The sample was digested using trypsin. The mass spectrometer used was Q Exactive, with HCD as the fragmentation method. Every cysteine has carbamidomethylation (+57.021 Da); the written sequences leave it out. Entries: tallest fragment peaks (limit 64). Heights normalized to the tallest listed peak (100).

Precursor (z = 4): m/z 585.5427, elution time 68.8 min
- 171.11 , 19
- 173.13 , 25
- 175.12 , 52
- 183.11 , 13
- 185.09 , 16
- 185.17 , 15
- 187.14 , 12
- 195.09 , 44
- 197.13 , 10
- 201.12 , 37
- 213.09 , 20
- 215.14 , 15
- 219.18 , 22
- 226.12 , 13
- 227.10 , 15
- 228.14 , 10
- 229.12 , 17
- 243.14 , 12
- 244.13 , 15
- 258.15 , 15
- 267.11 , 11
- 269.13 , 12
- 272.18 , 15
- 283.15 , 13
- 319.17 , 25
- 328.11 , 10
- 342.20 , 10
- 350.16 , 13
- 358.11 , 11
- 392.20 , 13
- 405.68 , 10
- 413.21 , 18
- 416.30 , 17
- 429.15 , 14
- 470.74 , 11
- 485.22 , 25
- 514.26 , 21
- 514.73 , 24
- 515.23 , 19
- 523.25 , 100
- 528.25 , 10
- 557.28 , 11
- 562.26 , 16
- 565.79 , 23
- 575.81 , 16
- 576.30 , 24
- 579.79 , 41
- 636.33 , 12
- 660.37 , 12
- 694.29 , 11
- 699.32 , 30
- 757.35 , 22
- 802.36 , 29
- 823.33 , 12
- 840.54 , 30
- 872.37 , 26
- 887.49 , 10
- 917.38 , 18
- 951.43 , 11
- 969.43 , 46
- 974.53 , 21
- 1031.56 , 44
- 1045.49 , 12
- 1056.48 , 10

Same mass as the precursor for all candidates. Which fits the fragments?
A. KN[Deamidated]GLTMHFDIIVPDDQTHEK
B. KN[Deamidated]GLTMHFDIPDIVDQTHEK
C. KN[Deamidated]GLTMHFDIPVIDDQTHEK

Option A.

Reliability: 85%
Assignments: 226.12: b2-H2O, 227.10: b2-NH3, 244.13: b2, 258.15: b5^2, 283.15: b3-H2O, 328.11: PDD internal, 342.20: DII internal, 392.20: b7^2, 413.21: y3, 485.22: y8^2, 514.26: y4, 514.73: b9-NH3^2, 523.25: b9^2, 579.79: b10^2, 636.33: b11^2, 757.35: y6, 872.37: y7, 951.43: y8-H2O, 969.43: y8, 1045.49: b9